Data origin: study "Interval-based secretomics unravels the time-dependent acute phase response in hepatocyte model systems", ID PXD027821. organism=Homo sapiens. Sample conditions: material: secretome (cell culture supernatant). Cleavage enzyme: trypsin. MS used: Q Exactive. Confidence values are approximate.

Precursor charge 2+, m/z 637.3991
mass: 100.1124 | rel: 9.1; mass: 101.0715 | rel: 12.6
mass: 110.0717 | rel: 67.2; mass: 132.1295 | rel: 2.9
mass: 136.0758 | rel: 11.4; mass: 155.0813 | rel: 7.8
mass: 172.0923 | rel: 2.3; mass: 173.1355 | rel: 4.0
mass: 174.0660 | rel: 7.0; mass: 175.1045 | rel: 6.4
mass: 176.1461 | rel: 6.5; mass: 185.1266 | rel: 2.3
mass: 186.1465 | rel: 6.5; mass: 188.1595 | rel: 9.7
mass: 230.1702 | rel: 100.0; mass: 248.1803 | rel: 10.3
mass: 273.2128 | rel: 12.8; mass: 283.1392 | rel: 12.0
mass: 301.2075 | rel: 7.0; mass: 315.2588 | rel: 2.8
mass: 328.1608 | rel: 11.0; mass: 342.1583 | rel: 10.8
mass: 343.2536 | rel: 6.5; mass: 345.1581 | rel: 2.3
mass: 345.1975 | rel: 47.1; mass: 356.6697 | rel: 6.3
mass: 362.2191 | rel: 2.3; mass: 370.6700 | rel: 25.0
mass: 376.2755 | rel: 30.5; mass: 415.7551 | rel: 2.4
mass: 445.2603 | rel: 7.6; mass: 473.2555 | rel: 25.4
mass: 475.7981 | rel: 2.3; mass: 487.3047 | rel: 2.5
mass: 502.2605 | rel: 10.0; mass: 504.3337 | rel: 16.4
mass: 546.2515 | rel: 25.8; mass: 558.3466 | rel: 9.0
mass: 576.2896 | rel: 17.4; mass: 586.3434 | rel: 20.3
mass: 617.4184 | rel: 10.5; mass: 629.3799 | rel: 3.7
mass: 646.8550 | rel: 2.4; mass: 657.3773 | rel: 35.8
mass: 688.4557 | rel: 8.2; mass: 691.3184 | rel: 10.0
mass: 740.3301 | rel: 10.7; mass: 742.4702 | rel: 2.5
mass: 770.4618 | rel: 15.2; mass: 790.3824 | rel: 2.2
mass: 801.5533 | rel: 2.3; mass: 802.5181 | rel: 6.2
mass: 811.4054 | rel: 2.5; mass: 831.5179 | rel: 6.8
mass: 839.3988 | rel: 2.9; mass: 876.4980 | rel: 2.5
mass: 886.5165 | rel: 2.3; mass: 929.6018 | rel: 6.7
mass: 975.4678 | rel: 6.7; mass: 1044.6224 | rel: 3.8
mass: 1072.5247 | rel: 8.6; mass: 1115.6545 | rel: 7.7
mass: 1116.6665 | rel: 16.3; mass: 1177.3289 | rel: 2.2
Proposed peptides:
1. [TMT6plex]-DQLAIQK[TMT6plex] 0.99
Modifications: a TMT 6/10/11-plex tag on the N-terminus and a TMT 6/10/11-plex tag on K7
Theoretical neutral mass: 1272.7807 Da
Error: +2.3 ppm
Share of listed intensity explained: 47%
Protein match: GRIP and coiled-coil domain-containing protein 1 (GCC1, Q96CN9)
Measured neutral mass: 1272.784 Da
Peak annotations: imm(Q) (101.0715), tag ion (230.1702), b1 (345.1975), y1 (376.2755), a2 (445.2603), b2 (473.2555), y2-NH3 (487.3047), y2 (504.3337), a3 (558.3466), b3 (586.3434), y3 (617.4184), a4 (629.3799), b4 (657.3773), y4 (688.4557), a5 (742.4702), b5 (770.4618), y6 (929.6018)